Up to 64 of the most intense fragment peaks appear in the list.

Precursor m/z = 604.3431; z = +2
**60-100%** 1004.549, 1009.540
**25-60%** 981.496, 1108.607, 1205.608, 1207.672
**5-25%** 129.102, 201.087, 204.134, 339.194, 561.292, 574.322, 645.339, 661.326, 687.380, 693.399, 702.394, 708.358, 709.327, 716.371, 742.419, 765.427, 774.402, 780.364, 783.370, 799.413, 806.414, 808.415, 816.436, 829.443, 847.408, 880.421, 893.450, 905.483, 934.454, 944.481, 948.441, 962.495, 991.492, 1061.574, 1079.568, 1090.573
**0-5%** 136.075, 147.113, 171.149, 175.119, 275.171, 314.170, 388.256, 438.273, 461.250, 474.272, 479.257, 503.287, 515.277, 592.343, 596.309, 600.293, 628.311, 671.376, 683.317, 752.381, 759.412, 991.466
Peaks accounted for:
ion	m/z
y1 +K	147.113
y2 +G	204.134
y5 +PVD	515.277
y6 +R	671.376
y7 +A	742.419
y10 +D[-18.0106]GL	1009.540
y11 +V	1108.607
b7	693.399
b10 +PVD	1004.549
b11 +G	1061.574
y1-H2O	129.102
a2	171.149
parent	1207.672
Candidate peptides:
1. VVD[-18.0106]GLARPVDGK (0.60)
Precursor neutral mass: 1206.672 Da

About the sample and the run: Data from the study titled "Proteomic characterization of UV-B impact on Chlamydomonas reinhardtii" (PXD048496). Source species: Chlamydomonas reinhardtii. The sample: material: cells, membrane-enriched pellet; treatment: UV-B; time: 16 h; medium: High Salt Medium. Enzyme: trypsin. Spectra from Q Exactive HF.